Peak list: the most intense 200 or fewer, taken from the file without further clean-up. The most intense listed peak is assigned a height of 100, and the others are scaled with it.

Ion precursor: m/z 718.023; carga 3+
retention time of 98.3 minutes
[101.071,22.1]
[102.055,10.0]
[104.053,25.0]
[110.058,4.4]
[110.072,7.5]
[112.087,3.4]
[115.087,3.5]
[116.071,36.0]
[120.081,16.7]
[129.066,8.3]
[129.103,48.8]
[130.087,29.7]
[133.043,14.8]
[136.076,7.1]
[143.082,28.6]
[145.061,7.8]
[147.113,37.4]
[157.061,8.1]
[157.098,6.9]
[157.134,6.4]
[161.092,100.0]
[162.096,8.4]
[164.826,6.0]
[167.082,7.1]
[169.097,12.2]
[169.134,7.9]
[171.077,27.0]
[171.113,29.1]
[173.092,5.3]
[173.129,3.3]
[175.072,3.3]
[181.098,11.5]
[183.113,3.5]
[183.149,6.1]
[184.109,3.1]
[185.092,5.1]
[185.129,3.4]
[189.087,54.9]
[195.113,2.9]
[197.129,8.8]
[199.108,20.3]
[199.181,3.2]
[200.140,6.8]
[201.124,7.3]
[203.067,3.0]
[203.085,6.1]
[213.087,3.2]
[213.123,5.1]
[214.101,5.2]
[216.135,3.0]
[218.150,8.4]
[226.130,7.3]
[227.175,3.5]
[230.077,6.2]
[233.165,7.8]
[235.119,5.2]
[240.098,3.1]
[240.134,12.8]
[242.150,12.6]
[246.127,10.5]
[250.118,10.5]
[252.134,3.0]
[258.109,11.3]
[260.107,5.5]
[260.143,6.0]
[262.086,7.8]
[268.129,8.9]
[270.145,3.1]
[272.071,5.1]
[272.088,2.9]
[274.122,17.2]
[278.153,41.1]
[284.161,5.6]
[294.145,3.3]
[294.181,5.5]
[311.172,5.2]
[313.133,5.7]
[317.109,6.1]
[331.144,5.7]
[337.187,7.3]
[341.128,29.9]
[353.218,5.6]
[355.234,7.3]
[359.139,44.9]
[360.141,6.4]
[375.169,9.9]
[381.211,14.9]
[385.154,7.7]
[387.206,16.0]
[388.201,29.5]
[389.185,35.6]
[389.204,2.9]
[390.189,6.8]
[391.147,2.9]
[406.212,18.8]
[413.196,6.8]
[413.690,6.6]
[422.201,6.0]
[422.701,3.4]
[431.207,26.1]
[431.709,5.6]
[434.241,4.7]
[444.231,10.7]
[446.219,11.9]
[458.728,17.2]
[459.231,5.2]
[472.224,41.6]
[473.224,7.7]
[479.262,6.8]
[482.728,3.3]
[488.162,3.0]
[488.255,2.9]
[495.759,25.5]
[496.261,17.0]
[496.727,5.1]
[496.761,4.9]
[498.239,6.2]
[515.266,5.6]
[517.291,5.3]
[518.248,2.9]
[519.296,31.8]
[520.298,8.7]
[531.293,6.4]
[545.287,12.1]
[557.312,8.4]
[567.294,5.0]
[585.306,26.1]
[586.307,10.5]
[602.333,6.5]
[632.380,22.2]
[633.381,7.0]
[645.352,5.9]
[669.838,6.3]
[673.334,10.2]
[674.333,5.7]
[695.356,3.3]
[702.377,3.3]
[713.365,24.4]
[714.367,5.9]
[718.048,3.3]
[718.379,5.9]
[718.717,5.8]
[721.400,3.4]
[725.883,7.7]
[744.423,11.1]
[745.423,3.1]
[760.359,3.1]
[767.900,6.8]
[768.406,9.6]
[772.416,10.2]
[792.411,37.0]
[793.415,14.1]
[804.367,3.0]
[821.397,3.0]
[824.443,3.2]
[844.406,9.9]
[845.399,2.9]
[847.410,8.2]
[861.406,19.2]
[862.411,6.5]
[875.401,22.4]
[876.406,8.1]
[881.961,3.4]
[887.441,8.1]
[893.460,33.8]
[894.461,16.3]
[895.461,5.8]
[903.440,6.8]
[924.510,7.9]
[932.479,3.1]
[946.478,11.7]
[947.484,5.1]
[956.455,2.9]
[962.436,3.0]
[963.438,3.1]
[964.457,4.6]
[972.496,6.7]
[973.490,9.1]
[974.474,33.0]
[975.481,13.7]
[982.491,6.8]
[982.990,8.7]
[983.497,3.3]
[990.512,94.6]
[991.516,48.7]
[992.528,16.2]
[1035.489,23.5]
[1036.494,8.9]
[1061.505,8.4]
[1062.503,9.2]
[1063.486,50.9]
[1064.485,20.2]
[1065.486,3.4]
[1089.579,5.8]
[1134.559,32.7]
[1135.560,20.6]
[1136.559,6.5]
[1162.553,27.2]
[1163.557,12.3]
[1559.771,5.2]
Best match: TSSDNISRMAVPTC[+57.0215]LLQMK
Confidence: high
Theoretical neutral mass: 2151.0486 Da
Matched intensity: 69%
Bonds covered: 15 of 18
Protein's organism: Mus musculus
Neutral mass: 2151.047 Da
Residues whose order the peaks leave open: T1-S2, S3-D4, S7-R8
Annotation: 101.071 (immonium Q), 104.053 (immonium M), 112.087 (immonium R-NH3), 129.103 (y1-H2O+), 130.087 (y1-NH3+), 133.043 (immonium C(cam)), 147.113 (y1+), 157.061 (int(SS-H2O)), 161.092 (a2+), 162.096 (a2+ 13C), 169.134 (int(VP-CO)), 171.077 (b2-H2O+), 171.113 (int(AV)), 173.129 (int(IS-CO)), 175.072 (int(SS)), 181.098 (int(PT-H2O)), 183.113 (int(IS-H2O)), 189.087 (b2+), 197.129 (int(VP)), 199.108 (int(PT)), 199.181 (int(LL-CO)), 201.124 (int(IS)), 203.067 (int(SD)), 203.085 (int(MA)), 227.175 (int(LL)), 230.077 (int(DN)), 242.150 (int(LQ)), 246.127 (int(C[+57.0215]L-CO)), 258.109 (b3-H2O+), 260.107 (int(QM)), 260.143 (y2-H2O+), 262.086 (int(TC[+57.0215])), 274.122 (int(C[+57.0215]L)), 278.153 (y2+), 317.109 (int(SDN)), 341.128 (int(PTC[+57.0215]-H2O)), 355.234 (int(LLQ)), 359.139 (int(PTC[+57.0215])), 360.141 (int(PTC[+57.0215]) 13C), 375.169 (int(TC[+57.0215]L)), 387.206 (int(C[+57.0215]LL)), 388.201 (y3-H2O+), 389.185 (y3-NH3+), 389.204 (y3-H2O+ 13C), 390.189 (y3-NH3+ 13C), 391.147 (b4+), 406.212 (y3+), 422.201 (b8-H2O++), 422.701 (b8-H2O++ 13C), 431.207 (b8++), 431.709 (b8++ 13C), 446.219 (int(SRMA)), 472.224 (int(PTC[+57.0215]L)), 473.224 (int(PTC[+57.0215]L) 13C), 488.162 (b5-NH3+), 488.255 (int(TC[+57.0215]LL)), 495.759 (y8++), 496.261 (y8++ 13C), 496.727 (b9++), 496.761 (y8++ 13C2), 515.266 (int(C[+57.0215]LLQ)), 519.296 (y4+), 520.298 (y4+ 13C), 585.306 (int(PTC[+57.0215]LL)), 586.307 (int(PTC[+57.0215]LL) 13C), 632.380 (y5+), 633.381 (y5+ 13C), 713.365 (int(PTC[+57.0215]LLQ)), 714.367 (int(PTC[+57.0215]LLQ) 13C), 767.900 (y13++), 768.406 (y13++ 13C), 792.411 (y6+), 793.415 (y6+ 13C), 824.443 (y14++), 861.406 (b8+), 862.411 (b8+ 13C), 893.460 (y7+), 894.461 (y7+ 13C), 895.461 (y7+ 13C2), 972.496 (y8-H2O+), 973.490 (y8-NH3+), 982.491 (y17++), 982.990 (y17++ 13C), 983.497 (y17++ 13C2), 990.512 (y8+), 991.516 (y8+ 13C), 992.528 (y8+ 13C2), 1035.489 (a10+), 1036.494 (a10+ 13C), 1063.486 (b10+), 1064.485 (b10+ 13C), 1065.486 (b10+ 13C2), 1089.579 (y9+), 1134.559 (a11+), 1135.560 (a11+ 13C), 1136.559 (a11+ 13C2), 1162.553 (b11+), 1163.557 (b11+ 13C)

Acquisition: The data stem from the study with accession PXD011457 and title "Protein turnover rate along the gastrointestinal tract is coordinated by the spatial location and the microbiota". The specimen is from Mus musculus. The study measures protein turnover and expression of intestinal epithelial cell proteins in mice by in vivo stable isotope labelling over time. Five intestinal segments are compared, and germ-free mice are compared with conventionally raised mice. Conditions of this sample: fraction: SAX fraction pH 11. The peptides come from proteins digested with trypsin. Peptides were fragmented with HCD.